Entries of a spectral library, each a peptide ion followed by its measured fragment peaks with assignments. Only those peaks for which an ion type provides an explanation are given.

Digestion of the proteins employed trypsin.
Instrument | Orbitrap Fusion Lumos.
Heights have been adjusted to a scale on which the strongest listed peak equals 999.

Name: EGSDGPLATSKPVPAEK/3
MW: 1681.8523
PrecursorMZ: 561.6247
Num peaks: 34
102.055 95 a1
127.086 74 int(GP-CO)
129.102 547 y1-H2O
130.086 142 y1-NH3
147.113 291 y1
155.081 100 int(GP)
169.061 243 b2-H2O
183.149 138 int(PL-CO)
187.071 71 b2
203.066 71 int(SD)
211.144 93 int(PL)
216.134 142 int(SK)
256.092 147 b3-H2O
258.145 101 y2-H2O
260.088 121 int(GSD)
268.166 89 int(GPL)
276.152 95 y2
298.139 121 int(PAE)
371.119 122 b4-H2O
428.141 146 b5-H2O
444.245 999 y4
640.366 918 y6
768.464 166 y7
855.495 320 y8
956.539 701 y9
1009.570 166 y10-H2O
1027.577 977 y10
1140.665 305 y11
1237.713 755 y12
1276.726 122 y13-H2O
1294.734 930 y13
1391.751 209 y14-H2O
1409.758 327 y14
1496.791 100 y15
How sure: 99%

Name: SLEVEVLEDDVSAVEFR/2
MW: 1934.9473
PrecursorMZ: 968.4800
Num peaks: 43
102.055 50 Imm-E
158.092 38 y1-NH3
173.128 474 a2
175.119 135 y1
183.112 96 b2-H2O
201.123 584 b2
211.107 81 int(EV-H2O)
229.118 256 int(EV)
243.133 95 int(LE)
258.145 21 int(VSA)
305.159 47 y2-NH3
312.155 89 b3-H2O
322.186 400 y2
328.186 92 int(VEV)
330.165 574 b3
340.150 73 int(EVE-H2O)
342.203 70 int(LEV)
358.160 134 int(EVE)
401.241 47 a4
411.223 147 b4-H2O
429.234 201 b4
451.228 176 y3
457.228 42 int(EVEV)
471.247 55 int(LEVE)
473.188 22 int(LEDD)
530.283 47 a5
540.266 147 b5-H2O
550.296 100 y4
558.276 215 b5
621.333 129 y5
639.333 66 b6-H2O
657.343 71 b6
708.366 276 y6
807.435 480 y7
922.462 420 y8
1037.486 440 y9
1148.520 116 y10-H2O
1166.530 761 y10
1279.612 999 y11
1378.680 477 y12
1489.714 91 y13-H2O
1507.728 219 y13
1606.799 58 y14
How sure: 99%